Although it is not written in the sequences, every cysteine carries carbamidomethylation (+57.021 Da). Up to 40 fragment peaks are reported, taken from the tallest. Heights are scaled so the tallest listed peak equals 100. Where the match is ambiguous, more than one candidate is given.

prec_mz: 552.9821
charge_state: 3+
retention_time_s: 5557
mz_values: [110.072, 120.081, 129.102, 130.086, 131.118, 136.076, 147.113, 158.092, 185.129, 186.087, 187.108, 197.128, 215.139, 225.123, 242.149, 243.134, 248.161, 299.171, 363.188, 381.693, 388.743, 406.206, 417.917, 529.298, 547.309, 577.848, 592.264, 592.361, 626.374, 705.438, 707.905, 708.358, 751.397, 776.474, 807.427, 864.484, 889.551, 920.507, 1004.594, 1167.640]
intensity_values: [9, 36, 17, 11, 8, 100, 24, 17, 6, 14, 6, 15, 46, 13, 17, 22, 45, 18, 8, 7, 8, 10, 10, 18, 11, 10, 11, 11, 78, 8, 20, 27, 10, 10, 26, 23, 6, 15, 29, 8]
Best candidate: ELYPGRPLAIALDTK - confident, 99%
Modifications: none | Chemical formula: C76H125N19O22 | Precursor mass error: -0.1 ppm | Explained intensity: 56% | Backbone bonds with an ion: 7 of 14 | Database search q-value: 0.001 | Measured neutral mass: 1655.924 Da | Specificity: one end was not made by the enzyme | Residues whose order the peaks leave open: E1-L2, G5-I10, A11-L12
Fragment ions:
y1-H2O	129.102
y1-NH3	130.086
immonium Y	136.076
y1	147.113
int. LA	185.129
a2	215.139
b2-H2O	225.123
b2	243.134
y2	248.161
y3	363.188
y12^3+	417.917
y5-H2O	529.298
y5	547.309
y11^2+	577.848
y12^2+	626.374
y13^2+	707.905

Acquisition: For digestion, trypsin was used. Fragmentation was carried out by HCD.